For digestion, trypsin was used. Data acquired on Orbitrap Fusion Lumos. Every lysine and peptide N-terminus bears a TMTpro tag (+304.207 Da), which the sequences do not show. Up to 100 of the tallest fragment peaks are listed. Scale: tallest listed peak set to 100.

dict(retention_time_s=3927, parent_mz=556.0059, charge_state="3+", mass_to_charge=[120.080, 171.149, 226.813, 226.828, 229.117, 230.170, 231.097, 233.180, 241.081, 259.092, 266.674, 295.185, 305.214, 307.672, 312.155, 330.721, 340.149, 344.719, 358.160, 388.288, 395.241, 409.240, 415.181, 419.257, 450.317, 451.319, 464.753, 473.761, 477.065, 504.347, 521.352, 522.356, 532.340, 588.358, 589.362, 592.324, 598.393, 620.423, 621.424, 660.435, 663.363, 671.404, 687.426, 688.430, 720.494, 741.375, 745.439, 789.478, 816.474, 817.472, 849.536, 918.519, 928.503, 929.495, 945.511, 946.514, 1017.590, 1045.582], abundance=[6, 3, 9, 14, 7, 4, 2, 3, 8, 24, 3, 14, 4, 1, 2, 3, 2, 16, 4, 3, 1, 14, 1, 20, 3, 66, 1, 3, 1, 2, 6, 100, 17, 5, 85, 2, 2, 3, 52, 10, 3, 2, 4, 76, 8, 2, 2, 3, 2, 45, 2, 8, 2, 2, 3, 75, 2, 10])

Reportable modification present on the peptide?
No.

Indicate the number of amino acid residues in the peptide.
Residue count: 10.

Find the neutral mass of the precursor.
Neutral mass = 3 × (m/z − 1.00728) = 1664.996 Da.

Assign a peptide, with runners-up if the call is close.
NLGVEEVVAK
Confidence: very high

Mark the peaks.
VE internal at 229.117, EE-CO internal at 231.097, EE-H2O internal at 241.081, EE internal at 259.092, whole tag at 305.214, VEE-H2O internal at 340.149, VEE internal at 358.160, GVEE internal at 415.181, b1 at 419.257, y1 at 451.319, a2 at 504.347, y2 at 522.356, b2 at 532.340, b3 at 589.362, y3 at 621.424, a4 at 660.435, b4-NH3 at 671.404, b4 at 688.430, y4 at 720.494, a5 at 789.478, b5 at 817.472, y5 at 849.536, a6 at 918.519, b6-H2O at 928.503, b6-NH3 at 929.495, b6 at 946.514, a7 at 1017.590, b7 at 1045.582